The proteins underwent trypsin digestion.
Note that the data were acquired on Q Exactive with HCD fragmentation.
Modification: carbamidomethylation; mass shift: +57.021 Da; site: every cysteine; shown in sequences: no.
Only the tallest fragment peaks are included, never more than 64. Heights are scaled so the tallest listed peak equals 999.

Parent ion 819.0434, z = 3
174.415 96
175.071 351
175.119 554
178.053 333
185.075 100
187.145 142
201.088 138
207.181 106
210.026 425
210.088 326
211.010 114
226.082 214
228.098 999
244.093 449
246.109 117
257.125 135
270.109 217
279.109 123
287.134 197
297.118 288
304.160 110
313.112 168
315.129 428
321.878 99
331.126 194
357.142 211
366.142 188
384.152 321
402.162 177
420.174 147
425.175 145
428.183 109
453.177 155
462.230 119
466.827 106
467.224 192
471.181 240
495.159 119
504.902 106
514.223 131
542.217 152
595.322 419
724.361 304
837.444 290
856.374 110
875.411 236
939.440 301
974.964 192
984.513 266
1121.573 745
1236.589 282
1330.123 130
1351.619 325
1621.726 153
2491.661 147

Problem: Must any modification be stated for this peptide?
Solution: No, none to report.

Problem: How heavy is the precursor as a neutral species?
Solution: A neutral mass of 2454.108 Da follows from (m/z − 1.00728) × 3.

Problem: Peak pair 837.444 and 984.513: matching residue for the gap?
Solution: The distance between the peaks is 147.069, which fits the residue mass of phenylalanine (F), 147.068.

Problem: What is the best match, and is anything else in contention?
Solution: ASSSSSAGAGANGVDDHFLEKYER
Posterior probability: 99%
Alternative assignments: none close

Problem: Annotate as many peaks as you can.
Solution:
| m/z | ion |
|---|---|
| 175.071 | internal SS |
| 175.119 | y1 |
| 228.098 | b3-H2O |
| 246.109 | b3 |
| 257.125 | internal AGAG |
| 287.134 | y2-NH3 |
| 304.160 | y2 |
| 315.129 | b4-H2O |
| 402.162 | b5-H2O |
| 420.174 | b5 |
| 467.224 | y3 |
| 595.322 | y4 |
| 724.361 | y5 |
| 837.444 | y6 |
| 875.411 | y15(2+) |
| 939.440 | y17(2+) |
| 974.964 | y18(2+) |
| 984.513 | y7 |
| 1121.573 | y8 |
| 1236.589 | y9 |
| 1351.619 | y10 |

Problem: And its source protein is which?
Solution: Uncharacterized protein (LtaPh_2719700, A0A640KKQ5, Leishmania tarentolae), residues 1033 to 1056.

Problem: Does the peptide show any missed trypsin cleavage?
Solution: 1, located after K21.